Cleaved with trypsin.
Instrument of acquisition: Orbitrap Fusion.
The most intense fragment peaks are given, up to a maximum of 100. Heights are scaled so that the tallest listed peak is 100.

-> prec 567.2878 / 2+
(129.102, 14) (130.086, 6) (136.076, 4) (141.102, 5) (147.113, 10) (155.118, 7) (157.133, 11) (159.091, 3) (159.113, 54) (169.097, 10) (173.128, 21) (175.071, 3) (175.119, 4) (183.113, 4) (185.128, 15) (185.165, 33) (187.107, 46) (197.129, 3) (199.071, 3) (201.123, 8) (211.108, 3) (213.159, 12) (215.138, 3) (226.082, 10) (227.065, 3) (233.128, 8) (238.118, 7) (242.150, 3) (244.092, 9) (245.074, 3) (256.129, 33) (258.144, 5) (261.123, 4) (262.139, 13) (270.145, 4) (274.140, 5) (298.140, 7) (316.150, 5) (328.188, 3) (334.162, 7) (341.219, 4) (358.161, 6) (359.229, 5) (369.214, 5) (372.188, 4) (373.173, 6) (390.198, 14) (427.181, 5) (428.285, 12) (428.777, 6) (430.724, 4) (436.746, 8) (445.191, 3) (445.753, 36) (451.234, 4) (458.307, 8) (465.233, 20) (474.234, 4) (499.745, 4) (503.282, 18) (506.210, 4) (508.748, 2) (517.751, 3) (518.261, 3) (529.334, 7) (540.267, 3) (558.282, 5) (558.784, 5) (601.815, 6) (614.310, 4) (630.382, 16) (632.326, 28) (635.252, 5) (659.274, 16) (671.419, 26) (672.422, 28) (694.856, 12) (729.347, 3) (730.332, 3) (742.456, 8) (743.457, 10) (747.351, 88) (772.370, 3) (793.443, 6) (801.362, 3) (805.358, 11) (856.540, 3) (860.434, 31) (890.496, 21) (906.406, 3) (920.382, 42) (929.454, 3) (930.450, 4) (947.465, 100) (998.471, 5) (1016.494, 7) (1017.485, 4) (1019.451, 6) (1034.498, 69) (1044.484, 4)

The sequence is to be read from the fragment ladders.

With m/z 567.2878 and charge 2+, the precursor has a neutral mass of 1132.561 Da.

We read the y series from the C-terminus, starting from water plus a proton (19.018):
y1 147.113: +128.095 = K
y2 262.139: +115.026 = D
y3 390.198: +128.059 = Q
y4 503.282: +113.084 = L/I
y5 632.326: +129.044 = E
y6 747.351: +115.025 = D
y7 860.434: +113.083 = L/I
y8 947.465: +87.031 = S
y9 1034.498: +87.033 = S
Last y ion to MH+: 99.07 = V

b series read N-terminus first; origin at a proton (1.007):
b2 187.107: +186.100 = a gap that could be S + V
b3 274.140: +87.033 = S

The match is VSSLDELQDK (calculated mass 1132.561 Da). These steps cannot tell L from I.

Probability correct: 99%
Fragment ions: 147.113: y1 +K | 262.139: y2 +D | 390.198: y3 +Q | 503.282: y4 +L | 632.326: y5 +E | 747.351: y6 +D | 860.434: y7 +L | 430.724: y7^2+ | 947.465: y8 +S | 474.234: y8^2+ | 1034.498: y9 +S | 517.751: y9^2+ | 187.107: b2 +VS | 274.140: b3 +S | 129.102: y1-H2O | 130.086: y1-NH3 | 372.188: y3-H2O | 373.173: y3-NH3 | 614.310: y5-H2O | 729.347: y6-H2O | 929.454: y8-H2O | 465.233: y8-H2O^2+ | 1016.494: y9-H2O | 508.748: y9-H2O^2+ | 169.097: b2-H2O | 256.129: b3-H2O | 369.214: b4-H2O | 159.113: a2 | 558.282: prec-H2O^2+ | 173.128: internal-SL-CO | 175.071: internal-SS | 183.113: internal-SL-H2O | 201.123: internal-SL | 227.065: internal-DE-H2O | 242.150: internal-LQ | 244.092: internal-QD | 245.074: internal-DE | 298.140: internal-SLD-H2O | 316.150: internal-SLD | 358.161: internal-LDE | 445.191: internal-SLDE | 558.784: prec-H2O^2+ isotope